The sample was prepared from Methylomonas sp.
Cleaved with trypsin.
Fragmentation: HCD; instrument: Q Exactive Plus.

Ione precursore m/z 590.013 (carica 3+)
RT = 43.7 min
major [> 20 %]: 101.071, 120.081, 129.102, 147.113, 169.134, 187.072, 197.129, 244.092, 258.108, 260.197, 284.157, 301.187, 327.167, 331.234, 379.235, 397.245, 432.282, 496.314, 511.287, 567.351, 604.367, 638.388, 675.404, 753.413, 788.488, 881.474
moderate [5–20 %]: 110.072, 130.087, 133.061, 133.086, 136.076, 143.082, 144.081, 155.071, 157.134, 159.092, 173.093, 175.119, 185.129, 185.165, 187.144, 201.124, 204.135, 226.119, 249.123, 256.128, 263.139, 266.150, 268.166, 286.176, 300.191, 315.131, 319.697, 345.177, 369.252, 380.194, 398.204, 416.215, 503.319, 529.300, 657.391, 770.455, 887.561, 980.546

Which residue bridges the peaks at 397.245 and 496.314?
Measured gap 99.069 versus residue mass 99.068: a match to valine (V).

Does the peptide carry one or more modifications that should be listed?
No, there is none to report.

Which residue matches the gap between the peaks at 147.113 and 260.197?
The spacing of 113.084 matches leucine or isoleucine (L/I), whose residue mass is 113.084.

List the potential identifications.
1. PVSLVAADQVIATATALK (confidence 99%)

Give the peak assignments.
- 101.071: immonium Q
- 129.102: y(1)-H2O
- 130.087: y(1)-NH3
- 143.082: int. AA
- 147.113: y(1)
- 157.134: int. IA-CO
- 169.134: a(2)
- 173.093: int. AT
- 185.129: int. IA
- 187.072: int. AD
- 197.129: b(2)
- 201.124: int. SL
- 244.092: int. DQ
- 258.108: int. AAD
- 260.197: y(2)
- 266.150: b(3)-H2O
- 268.166: int. IAT-H2O
- 286.176: int. IAT
- 300.191: int. VSL
- 315.131: int. ADQ
- 331.234: y(3)
- 345.177: int. ATAT
- 369.252: a(4)
- 379.235: b(4)-H2O
- 397.245: b(4)
- 432.282: y(4)
- 496.314: b(5)
- 503.319: y(5)
- 567.351: b(6)
- 604.367: y(6)
- 638.388: b(7)
- 657.391: y(7)-H2O
- 675.404: y(7)
- 753.413: b(8)
- 788.488: y(8)
- 881.474: b(9)
- 887.561: y(9)
- 980.546: b(10)

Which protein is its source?
Large ribosomal subunit protein uL4 (rplD, A0A177N287, Methylomonas koyamae), residues 182 to 199.

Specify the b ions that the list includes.
b2, b4, b5, b6, b7, b8, b9 and b10.

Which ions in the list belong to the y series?
y1, y2, y3, y4, y5, y6, y7, y8 and y9.

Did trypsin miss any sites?
None were missed.